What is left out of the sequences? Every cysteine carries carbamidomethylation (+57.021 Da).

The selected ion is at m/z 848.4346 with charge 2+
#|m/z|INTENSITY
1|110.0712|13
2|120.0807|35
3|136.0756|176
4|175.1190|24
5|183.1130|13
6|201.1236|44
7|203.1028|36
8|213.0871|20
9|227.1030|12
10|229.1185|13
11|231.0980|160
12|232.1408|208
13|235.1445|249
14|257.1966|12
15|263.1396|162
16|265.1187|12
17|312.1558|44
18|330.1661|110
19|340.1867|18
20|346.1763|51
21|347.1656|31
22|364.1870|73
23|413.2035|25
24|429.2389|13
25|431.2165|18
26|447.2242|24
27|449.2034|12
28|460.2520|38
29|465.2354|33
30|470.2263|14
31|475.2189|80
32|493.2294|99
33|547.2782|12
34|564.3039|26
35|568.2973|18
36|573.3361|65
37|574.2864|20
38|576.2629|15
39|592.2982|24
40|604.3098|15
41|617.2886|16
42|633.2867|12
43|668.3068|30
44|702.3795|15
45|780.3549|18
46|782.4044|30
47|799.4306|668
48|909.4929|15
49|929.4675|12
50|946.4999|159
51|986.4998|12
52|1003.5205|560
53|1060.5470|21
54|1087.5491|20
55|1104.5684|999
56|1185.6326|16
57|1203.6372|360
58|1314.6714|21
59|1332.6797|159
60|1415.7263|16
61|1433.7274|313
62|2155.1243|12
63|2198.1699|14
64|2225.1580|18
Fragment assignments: 175.12 is y1 +R; 232.14 is y2 +G; 347.17 is y3 +D; 460.25 is y4 +L; 573.34 is y5 +I; 702.38 is y6 +E; 799.43 is y7 +P; 946.50 is y8 +F; 1003.52 is y9 +G; 1104.57 is y10 +T; 1203.64 is y11 +V; 1332.68 is y12 +E; 1433.73 is y13 +T; 263.14 is b2 +YV; 364.19 is b3 +T; 493.23 is b4 +E; 592.30 is b5 +V; 782.40 is y7-NH3; 929.47 is y8-NH3; 465.24 is y8-NH3²⁺; 986.50 is y9-NH3; 1087.55 is y10-NH3; 1185.63 is y11-H2O; 1314.67 is y12-H2O; 1415.73 is y13-H2O; 346.18 is b3-H2O; 475.22 is b4-H2O; 574.29 is b5-H2O; 235.14 is a2; 564.30 is a5; 183.11 is internal VT-H2O; 201.12 is internal VT; 203.10 is internal TE-CO; 213.09 is internal TE-H2O; 227.10 is internal PE; 229.12 is internal EV; 231.10 is internal TE; 312.16 is internal VTE-H2O; 330.17 is internal VTE; 340.19 is internal PEI; 431.22 is internal TEVT; 568.30 is internal PEILD; 120.08 is immonium F; 136.08 is immonium Y
First choice: YVTEVTGFPEILDGR, 99%
Mods: none
Matched intensity: 94%
Cleavages seen: 13 of 14
Measured neutral mass: 1694.855 Da

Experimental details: Cleavage enzyme: trypsin. Tandem mass spectra were obtained on Orbitrap Exploris 480.